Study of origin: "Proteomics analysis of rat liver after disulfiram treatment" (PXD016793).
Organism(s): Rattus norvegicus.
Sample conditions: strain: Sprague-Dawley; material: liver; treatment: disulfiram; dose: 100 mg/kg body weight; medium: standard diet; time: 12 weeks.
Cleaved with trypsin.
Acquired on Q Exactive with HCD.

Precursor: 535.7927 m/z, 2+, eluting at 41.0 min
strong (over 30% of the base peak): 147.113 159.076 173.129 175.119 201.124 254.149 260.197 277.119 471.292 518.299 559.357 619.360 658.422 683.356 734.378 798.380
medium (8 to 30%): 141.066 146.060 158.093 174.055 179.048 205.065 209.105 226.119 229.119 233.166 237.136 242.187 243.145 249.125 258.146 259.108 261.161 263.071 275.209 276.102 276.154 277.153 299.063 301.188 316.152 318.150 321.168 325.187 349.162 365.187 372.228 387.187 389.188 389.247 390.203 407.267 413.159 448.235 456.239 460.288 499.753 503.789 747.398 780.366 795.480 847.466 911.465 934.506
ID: M(ox)GAHVVLTAR
P(correct): 99%
Other possibilities: -
Modified residues: oxidation on M1; Molecular formula: C45H79N15O13S; Matched intensity: 17%; Backbone bonds with an ion: 6 of 9; Observed mass: 1069.571 Da; Residues whose order the peaks leave open: M1-G2, L7-A9
Assigned peaks: 141.066 -> b2-CH4SO, 158.093 -> y1-NH3, 175.119 -> y1, 205.065 -> b2, 276.102 -> b3, 349.162 -> b4-CH4SO, 389.247 -> y7-H2O^2, 413.159 -> b4, 460.288 -> y4, 559.357 -> y5, 658.422 -> y6, 795.480 -> y7